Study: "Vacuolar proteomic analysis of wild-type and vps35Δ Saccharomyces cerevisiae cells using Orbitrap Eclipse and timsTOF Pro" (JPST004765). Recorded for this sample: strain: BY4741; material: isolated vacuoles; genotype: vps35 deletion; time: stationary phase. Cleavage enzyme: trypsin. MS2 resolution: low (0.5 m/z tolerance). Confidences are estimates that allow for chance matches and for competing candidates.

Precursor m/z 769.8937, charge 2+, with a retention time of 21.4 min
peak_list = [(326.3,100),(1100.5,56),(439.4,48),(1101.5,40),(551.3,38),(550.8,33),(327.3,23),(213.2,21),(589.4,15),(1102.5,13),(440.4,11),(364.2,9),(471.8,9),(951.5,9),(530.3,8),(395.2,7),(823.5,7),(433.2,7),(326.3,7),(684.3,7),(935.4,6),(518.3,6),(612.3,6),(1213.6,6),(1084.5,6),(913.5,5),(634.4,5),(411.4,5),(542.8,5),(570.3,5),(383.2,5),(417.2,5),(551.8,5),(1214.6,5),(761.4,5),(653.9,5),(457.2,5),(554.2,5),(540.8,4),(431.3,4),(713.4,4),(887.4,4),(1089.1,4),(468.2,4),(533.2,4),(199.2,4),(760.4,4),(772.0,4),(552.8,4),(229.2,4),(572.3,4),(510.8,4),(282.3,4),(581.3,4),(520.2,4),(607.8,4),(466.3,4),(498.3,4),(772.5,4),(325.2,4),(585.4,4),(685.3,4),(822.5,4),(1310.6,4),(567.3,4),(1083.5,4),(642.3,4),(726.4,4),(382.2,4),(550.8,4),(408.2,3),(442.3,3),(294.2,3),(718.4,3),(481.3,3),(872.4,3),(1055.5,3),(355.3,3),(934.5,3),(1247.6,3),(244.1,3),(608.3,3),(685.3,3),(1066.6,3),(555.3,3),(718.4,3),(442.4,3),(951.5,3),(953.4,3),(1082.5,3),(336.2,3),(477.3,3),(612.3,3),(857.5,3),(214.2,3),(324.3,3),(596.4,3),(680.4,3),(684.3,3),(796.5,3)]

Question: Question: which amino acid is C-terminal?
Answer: It is phenylalanine (F).

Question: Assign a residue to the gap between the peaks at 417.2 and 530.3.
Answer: The step is 113.1; leucine or isoleucine (L/I) has residue mass 113.1 and matches it.

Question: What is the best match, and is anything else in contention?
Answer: LVLIPEDDNLNHF (confidence 98%)

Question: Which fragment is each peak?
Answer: 417.2 y3, 530.3 y4, 1100.5 y9, 550.8 y9++, 1213.6 y10, 213.2 b2, 326.3 b3, 439.4 b4, 1082.5 y9-H2O, 1083.5 y9-NH3, 411.4 a4, 440.4 b4 iso1, 1101.5 y9 iso1, 1214.6 y10 iso1